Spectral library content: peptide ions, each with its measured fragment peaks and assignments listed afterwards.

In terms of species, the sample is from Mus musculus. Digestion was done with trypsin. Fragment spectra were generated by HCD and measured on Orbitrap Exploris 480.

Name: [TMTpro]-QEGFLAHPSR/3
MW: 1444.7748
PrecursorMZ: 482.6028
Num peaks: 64
120.0815 96 imm(F)
136.0766 3
155.0825 3
158.0934 4 y1-17
166.0622 4
175.1200 36 y1
177.1033 5
181.1095 7 int(AH-28)
185.0931 5 int(PS)
192.0782 4
202.1199 3
203.1440 4
209.1045 15 int(AH)
217.1414 5
230.1720 3
235.1206 10 int(HP)
245.1263 5 y2-17
248.6366 23 y4^2+
262.1529 7 y2
272.1734 9
276.1684 11
281.6631 8
284.1554 4 y5^2+
299.1736 3
305.2160 11 whole tag
310.1741 6
311.1847 5
322.1891 7 int(LAH)
322.2426 7
341.1953 8 y3-18
342.1793 23 y3-17
359.2060 100 y3
405.2805 4 a1
433.2757 42 b1
451.3234 18
478.2553 3 y4-18
479.2390 3 y4-17
496.2657 40 y4
534.3252 3 a2
550.2772 4 y5-17
555.8069 3
562.3191 18 b2
564.4078 3
567.3032 60 y5
575.8226 3
591.3463 8 a3
601.3312 3 b3-18
618.3390 3
619.3409 87 b3
621.4313 4
661.8654 4
680.3878 28 y6
683.3690 3
689.4199 5
693.3571 3
738.4152 36 a4
766.4105 59 b4
775.3888 4
827.4589 5 y7
851.5015 5 a5
879.4954 16 b5
884.4785 14 y8
950.5327 11 b6
1013.5219 12 y9
Estimated confidence: 0.99

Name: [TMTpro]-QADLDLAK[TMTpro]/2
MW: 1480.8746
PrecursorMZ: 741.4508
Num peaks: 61
123.5816 9
149.0460 11
165.7562 12
175.1202 39
178.7498 8
179.1710 9
230.1716 79
232.1786 14
233.1819 22
267.6671 9
284.9841 10
285.0122 11
299.0638 23
305.2155 45 whole tag
308.8765 9
314.6189 10
321.2112 28
335.7590 8
338.3647 9
339.7678 10
343.1798 9
348.2601 14
359.0309 22
372.6786 10
388.2912 17
433.2759 40 b1
434.1258 9
446.2955 21
451.3226 100 y1
466.1816 10
504.3122 18 b2
507.2216 19
522.3604 52 y2
524.8636 10
564.4074 10
589.3127 11
619.3410 81 b3
635.4435 54 y3
647.4436 11
732.4255 28 b4
733.5002 12
747.2823 10
750.4725 25 y4
820.7738 12
840.1256 9
847.4536 95 b5
863.5583 29 y5
960.5398 52 b6
978.5855 19 y6
1031.5764 31 b7
1049.6219 14 y7
1137.9121 10
1216.1300 11
1309.7577 14
1319.7687 21
1320.7628 48
1323.7667 23
1324.7657 48
1325.7664 57
1326.7738 82
1327.6798 16
Estimated confidence: 0.99

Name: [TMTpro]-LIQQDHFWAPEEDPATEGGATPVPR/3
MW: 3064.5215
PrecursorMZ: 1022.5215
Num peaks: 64
120.0815 8 imm(F)
136.0765 8
175.1200 20 y1
199.1090 7 int(TP)
225.0997 9
227.1042 8 int(PE)
230.1717 21
233.1815 6
255.1466 7 y2-17
272.1735 9 y2
305.2156 18 whole tag
376.2540 5
388.2897 9
406.2650 6
418.3011 16 b1
442.2759 7
451.3227 21
468.2958 11 y4
471.1750 12 int(PEED)
480.2517 11
506.3025 47
520.2999 79 b6^2+
531.3863 18 b2
579.8370 21
580.3661 6
593.8344 31 b7^2+
605.3405 13
622.3449 7
659.4453 16 b3
664.8804 6
672.8759 13
686.8750 10 b8^2+
722.3937 17 b9^2+
722.8948 20 b9^2+ iso1
754.4247 18 y8
780.4836 8
787.5059 13 b4
836.4471 6
883.4692 8 y9
902.5314 52 b5
967.4891 5 y10-17
982.5005 6
984.5124 5 y10
991.0087 100
1039.5929 10 b6
1108.5820 8
1152.6078 100 y12
1209.6218 6
1267.6318 7 y13
1268.6361 8 y13 iso1
1396.6799 6 y14
1622.7754 39 y16
1623.7783 52 y16 iso1
1676.8016 5
1693.8120 13 y17
1694.8170 17 y17 iso1
1819.8750 9
1820.8741 11
1823.8856 9
1824.8870 12
1825.8895 15
1879.8923 6 y18
1880.8950 12 y18 iso1
1889.8859 7
Estimated confidence: 0.99

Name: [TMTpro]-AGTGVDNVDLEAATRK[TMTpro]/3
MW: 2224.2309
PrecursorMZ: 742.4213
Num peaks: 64
136.0765 14
230.0787 17 int(DN)
230.1715 46
233.1816 21
248.1947 11
299.0636 12
305.2151 42 whole tag
376.2539 44 b1
388.2911 21
425.7783 33 y5^2+
433.2767 19 b2
451.3229 51 y1
534.3238 25 b3
546.8427 63 y7^2+
584.8253 14
591.3456 48 b4
635.4073 13
635.8532 15
636.3568 28
662.4203 28 a5
690.4143 75 b5
693.3526 13
710.3878 16
710.9124 82 y10^2+
728.0811 12
737.0840 14
762.4866 15 y4-17
768.4259 25 y11^2+
805.4440 54 b6
833.5198 12 y5-17
850.5488 25 y5
896.9801 26
919.4854 13 b7
925.5043 28 y15^2+
926.0071 40 y15^2+ iso1
931.5373 15
932.5416 18
936.5551 18
938.5548 17
979.5914 20 y6
999.0464 12
1024.0552 14
1024.5499 22
1032.0687 17
1032.5631 66
1033.0621 100
1035.0684 64
1035.5701 89
1092.6747 42 y7
1133.5846 29 b9
1207.7050 30 y8
1259.6873 18
1260.6777 21
1264.6986 16
1266.7025 25
1375.7155 26 b11
1420.8230 33 y10
1535.8478 57 y11
1689.8760 11
1902.9823 21
1904.9800 38
1913.0052 12
1914.0104 20
1915.0155 27
Estimated confidence: 0.99